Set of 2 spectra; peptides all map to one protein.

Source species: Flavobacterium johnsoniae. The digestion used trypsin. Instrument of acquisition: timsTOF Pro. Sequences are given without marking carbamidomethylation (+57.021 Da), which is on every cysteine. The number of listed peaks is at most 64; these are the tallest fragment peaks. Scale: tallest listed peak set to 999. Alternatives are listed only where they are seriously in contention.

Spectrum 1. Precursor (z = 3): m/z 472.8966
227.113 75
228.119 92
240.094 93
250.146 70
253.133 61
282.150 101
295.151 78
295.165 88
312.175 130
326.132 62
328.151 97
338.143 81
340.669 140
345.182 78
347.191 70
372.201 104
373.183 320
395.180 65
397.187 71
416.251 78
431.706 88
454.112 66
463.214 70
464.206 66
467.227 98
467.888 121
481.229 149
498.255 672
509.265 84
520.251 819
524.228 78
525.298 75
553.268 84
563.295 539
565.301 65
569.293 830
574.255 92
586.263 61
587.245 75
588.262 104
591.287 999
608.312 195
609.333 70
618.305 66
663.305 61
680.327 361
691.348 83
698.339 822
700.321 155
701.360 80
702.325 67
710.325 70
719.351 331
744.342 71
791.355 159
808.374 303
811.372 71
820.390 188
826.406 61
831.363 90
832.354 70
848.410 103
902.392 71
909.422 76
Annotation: 227.11 -> b2-NH3+ | 295.15 -> y2-NH3+ | 312.18 -> y2+ | 340.67 -> y5-H2O++ | 345.18 -> a3+ | 373.18 -> b3+ | 395.18 -> internal AWH | 467.23 -> parent-NH3+++ | 481.23 -> y3-NH3+ | 498.26 -> y3+ | 520.25 -> b4+ | 524.23 -> internal EAWH | 563.30 -> a5+ | 569.29 -> y4+ | 574.26 -> b5-NH3+ | 591.29 -> b5+ | 680.33 -> y5-H2O+ | 691.35 -> a6+ | 698.34 -> y5+ | 702.33 -> b6-NH3+ | 719.35 -> b6+ | 808.37 -> y6-H2O+ | 826.41 -> y6+ | 831.36 -> b7-NH3+ | 902.39 -> b8-NH3+
Hits: {"SREFAQEAWHR": "almost certain"}

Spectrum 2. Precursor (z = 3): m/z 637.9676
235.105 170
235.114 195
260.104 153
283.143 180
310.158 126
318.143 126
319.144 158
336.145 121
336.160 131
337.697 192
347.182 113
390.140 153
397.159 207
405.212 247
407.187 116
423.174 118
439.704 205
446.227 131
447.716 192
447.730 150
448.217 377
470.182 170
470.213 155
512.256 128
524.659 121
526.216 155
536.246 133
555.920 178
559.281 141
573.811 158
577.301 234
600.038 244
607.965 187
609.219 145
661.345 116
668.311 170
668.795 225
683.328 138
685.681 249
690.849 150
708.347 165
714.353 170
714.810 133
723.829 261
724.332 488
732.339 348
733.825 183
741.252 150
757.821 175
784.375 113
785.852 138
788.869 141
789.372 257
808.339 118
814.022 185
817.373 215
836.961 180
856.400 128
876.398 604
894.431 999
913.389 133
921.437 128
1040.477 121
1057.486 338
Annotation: 318.14 -> b3-H2O+ | 336.16 -> b3+ | 405.21 -> internal YLQ | 447.72 -> y8++ | 512.26 -> y4+ | 559.28 -> b5-H2O+ | 577.30 -> b5+ | 668.31 -> y11++ | 683.33 -> y6+ | 708.35 -> b6+ | 723.83 -> y12-NH3++ | 732.34 -> y12++ | 788.87 -> y13++ | 789.37 -> y13++ isotope | 894.43 -> y8+ | 1040.48 -> y9-NH3+ | 1057.49 -> y9+
Hits: {"ATYLQMFYPNNGPHMK": "almost certain"}

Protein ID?
RagB/SusD domain protein (Fjoh_3126, A5FF76).

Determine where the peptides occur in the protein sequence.
ATYLQMFYPNNGPHMK (254-269), SREFAQEAWHR (482-492).

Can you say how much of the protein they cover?
Residue count: 27 covered of 537 total (5%).